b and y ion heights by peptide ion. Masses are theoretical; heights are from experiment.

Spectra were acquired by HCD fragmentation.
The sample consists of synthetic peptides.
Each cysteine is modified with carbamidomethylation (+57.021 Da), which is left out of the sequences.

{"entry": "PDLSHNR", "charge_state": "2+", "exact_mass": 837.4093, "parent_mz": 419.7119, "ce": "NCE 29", "peak_mz": [175.1190, 213.0870, 257.1300, 289.1619, 313.6721, 326.1711, 371.1855, 426.2208, 513.2528, 626.3369, 741.3638], "rel": [22, 79, 4, 12, 14, 6, 14, 24, 67, 77, 100], "assignment": ["y1", "b2", "y4++", "y2", "y5++", "b3", "y6++", "y3", "y4", "y5", "y6"]}

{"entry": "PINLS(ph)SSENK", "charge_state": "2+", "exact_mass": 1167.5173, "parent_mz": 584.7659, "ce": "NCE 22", "peak_mz": [147.1128, 211.1441, 261.1557, 325.1870, 438.2711, 477.2303, 731.2607, 844.3448, 908.3761, 958.3878, 1022.4190, 1071.4718], "rel": [14, 53, 14, 31, 19, 9, 23, 17, 10, 100, 6, 15], "assignment": ["y1", "b2", "y2", "b3", "b4", "y4", "y6", "y7", "b8", "y8", "b9", "y9"]}

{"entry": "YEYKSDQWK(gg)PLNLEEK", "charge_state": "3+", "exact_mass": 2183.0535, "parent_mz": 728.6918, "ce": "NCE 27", "peak_mz": [147.1128, 276.1554, 293.1132, 405.1980, 421.7346, 456.1765, 518.2820, 542.8035, 584.2715, 632.3250, 635.8431, 671.3035, 671.8068, 720.3331, 745.4091, 786.3304, 800.9019, 842.4618, 864.9494, 914.3890, 946.4811, 1011.0024, 1084.5997, 1100.4684, 1270.6790, 1342.6062], "rel": [4, 4, 17, 1, 13, 2, 3, 9, 2, 7, 4, 1, 20, 1, 4, 5, 2, 100, 5, 8, 20, 5, 8, 10, 1, 3], "assignment": ["y1", "y2", "b2", "y3", "y7++", "b3", "y4", "y8++", "b4", "y5", "y9++", "b5", "b9++", "b10++", "y6", "b6", "y12++", "y7", "y13++", "b7", "y14++", "y15++", "y8", "b8", "y9", "b9"]}

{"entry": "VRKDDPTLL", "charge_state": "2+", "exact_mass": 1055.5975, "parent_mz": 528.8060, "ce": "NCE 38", "peak_mz": [132.1019, 245.1860, 256.1768, 307.6665, 356.1928, 384.2718, 406.7167, 463.2587, 499.2987, 614.3256, 711.3784, 812.4261, 925.5101], "rel": [12, 14, 5, 12, 6, 3, 16, 5, 15, 100, 6, 17, 4], "assignment": ["y1", "y2", "b2", "b5++", "b6++", "b3", "b7++", "b8++", "b4", "b5", "b6", "b7", "b8"]}

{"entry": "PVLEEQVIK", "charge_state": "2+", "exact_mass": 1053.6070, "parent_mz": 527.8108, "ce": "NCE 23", "peak_mz": [147.1128, 197.1284, 260.1969, 310.2125, 359.2653, 429.7502, 439.2551, 487.3239, 568.2977, 616.3665, 696.3563, 745.4091, 795.4247, 858.4931, 908.5088, 957.5615], "rel": [10, 50, 4, 12, 2, 4, 4, 2, 2, 8, 4, 24, 9, 100, 5, 14], "assignment": ["y1", "b2", "y2", "b3", "y3", "y7++", "b4", "y4", "b5", "y5", "b6", "y6", "b7", "y7", "b8", "y8"]}

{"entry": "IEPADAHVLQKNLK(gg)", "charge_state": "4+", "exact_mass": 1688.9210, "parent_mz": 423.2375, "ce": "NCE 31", "peak_mz": [243.1339, 261.1557, 374.2398, 483.2720, 488.2827, 537.7825, 547.3275, 582.8460, 616.3777, 640.3595, 658.8515, 675.8781, 744.4363, 857.5203, 956.5887], "rel": [100, 47, 21, 36, 11, 29, 9, 7, 17, 12, 7, 30, 18, 27, 6], "assignment": ["b2", "y1", "y2", "y12+++", "y3", "b10++", "y8++", "y9++", "y4", "y10++", "b12++", "y11++", "y5", "y6", "y7"]}

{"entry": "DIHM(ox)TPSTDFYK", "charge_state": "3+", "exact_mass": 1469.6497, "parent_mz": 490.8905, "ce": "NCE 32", "peak_mz": [147.1128, 229.1183, 257.1099, 286.6394, 307.6338, 310.1761, 337.1632, 356.1602, 366.1772, 399.6762, 429.2056, 457.2445, 513.2126, 572.2715, 614.2603, 621.7766, 673.3192, 760.3512, 798.3451, 857.4039, 958.4517, 1014.4197, 1105.4871], "rel": [42, 10, 1, 1, 10, 66, 4, 6, 55, 5, 28, 60, 43, 65, 100, 6, 78, 76, 3, 38, 2, 3, 1], "assignment": ["y1", "b2", "b4++", "y4++", "b5++", "y2", "y5++", "b6++", "b3", "b7++", "y7++", "y3", "b4", "y4", "b5", "y10++", "y5", "y6", "b7", "y7", "y8", "b9", "y9"]}

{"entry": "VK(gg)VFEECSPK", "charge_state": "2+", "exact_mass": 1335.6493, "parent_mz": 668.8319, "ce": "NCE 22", "peak_mz": [244.1656, 331.1976, 342.2136, 441.2820, 491.2282, 588.3504, 619.2977, 620.2708, 717.3930, 749.3134, 846.4356, 896.3818, 995.4503, 1006.4662, 1093.4983], "rel": [10, 3, 35, 20, 5, 8, 28, 6, 6, 12, 4, 56, 100, 4, 6], "assignment": ["y2", "y3", "b2", "b3", "y4", "b4", "y9++", "y5", "b5", "y6", "b6", "y7", "y8", "b7", "b8"]}

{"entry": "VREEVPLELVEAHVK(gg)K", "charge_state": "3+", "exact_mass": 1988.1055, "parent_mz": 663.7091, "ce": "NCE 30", "peak_mz": [147.1128, 307.1689, 313.1927, 348.7112, 355.6952, 385.2194, 389.2507, 412.2372, 413.2325, 462.7667, 476.7585, 488.3191, 514.2620, 519.3087, 533.3006, 582.8348, 583.8300, 613.3304, 625.3780, 647.3561, 688.8984, 696.4152, 710.3832, 738.4327, 751.4041, 800.9383, 823.4672, 825.4577, 922.0073, 924.5261, 952.5098, 1037.6102, 1065.5939, 1164.6624, 1166.6528, 1279.7368, 1293.7048, 1364.7421], "rel": [11, 3, 9, 11, 35, 2, 28, 5, 11, 22, 41, 22, 12, 18, 17, 7, 7, 85, 32, 4, 7, 34, 2, 3, 11, 6, 36, 70, 8, 46, 100, 19, 37, 6, 11, 2, 5, 4], "assignment": ["y1", "b5++", "y4++", "y5++", "b6++", "b3", "y2", "b7++", "y6++", "y7++", "b8++", "y3", "b4", "y8++", "b9++", "b10++", "y9++", "b5", "y4", "b11++", "y11++", "y5", "b6", "y12++", "b13++", "b14++", "b7", "y6", "b15++", "y7", "b8", "y8", "b9", "b10", "y9", "y10", "b11", "b12"]}

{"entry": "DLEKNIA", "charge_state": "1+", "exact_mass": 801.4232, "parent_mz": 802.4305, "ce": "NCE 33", "peak_mz": [203.1390, 229.1183, 317.1819, 358.1609, 445.2769, 486.2558, 574.3195, 600.2988, 687.4036, 713.3828], "rel": [2, 62, 3, 39, 34, 27, 6, 100, 2, 37], "assignment": ["y2", "b2", "y3", "b3", "y4", "b4", "y5", "b5", "y6", "b6"]}

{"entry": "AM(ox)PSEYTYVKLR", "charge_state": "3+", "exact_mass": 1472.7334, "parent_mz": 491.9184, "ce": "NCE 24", "peak_mz": [175.1190, 219.0798, 416.2980, 515.3664, 536.2953, 579.8113, 628.3377, 678.4297, 779.4774, 942.5407, 1071.5834, 1158.6154], "rel": [1, 12, 2, 2, 2, 5, 100, 2, 3, 3, 2, 2], "assignment": ["y1", "b2", "y3", "y4", "y8++", "y9++", "y10++", "y5", "y6", "y7", "y8", "y9"]}

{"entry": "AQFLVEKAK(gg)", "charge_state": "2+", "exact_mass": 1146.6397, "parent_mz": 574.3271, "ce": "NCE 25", "peak_mz": [200.1030, 261.1557, 332.1928, 344.7030, 347.1714, 460.2554, 474.7793, 538.8086, 559.3239, 589.3304, 688.3988, 801.4828, 816.4614, 887.4985, 948.5513], "rel": [79, 16, 8, 1, 44, 14, 12, 4, 9, 46, 72, 50, 1, 6, 100], "assignment": ["b2", "y1", "y2", "y5++", "b3", "b4", "y7++", "y8++", "b5", "y4", "y5", "y6", "b7", "b8", "y7"]}

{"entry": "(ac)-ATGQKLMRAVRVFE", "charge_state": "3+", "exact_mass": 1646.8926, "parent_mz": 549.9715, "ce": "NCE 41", "peak_mz": [148.0604, 215.1026, 295.1288, 438.7561, 504.2764, 560.8184, 624.8659, 649.3668, 688.8952, 717.4059, 720.4039, 750.9270, 767.9297], "rel": [13, 8, 16, 4, 17, 44, 64, 5, 29, 100, 19, 3, 65], "assignment": ["y1", "b2", "y2", "y7++", "y8++", "y9++", "y10++", "y5", "y11++", "y12++", "y6", "b13++", "y13++"]}

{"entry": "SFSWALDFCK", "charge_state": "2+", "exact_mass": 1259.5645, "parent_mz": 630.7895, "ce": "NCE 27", "peak_mz": [147.1128, 235.1077, 307.1435, 322.1397, 454.2119, 470.2233, 508.2191, 513.7393, 569.2388, 579.2562, 587.2735, 682.3229, 753.3600, 939.4393, 1026.4713], "rel": [7, 54, 16, 21, 19, 6, 2, 5, 31, 3, 2, 48, 94, 44, 100], "assignment": ["y1", "b2", "y2", "b3", "y3", "y7++", "b4", "y8++", "y4", "b5", "y9++", "y5", "y6", "y7", "y8"]}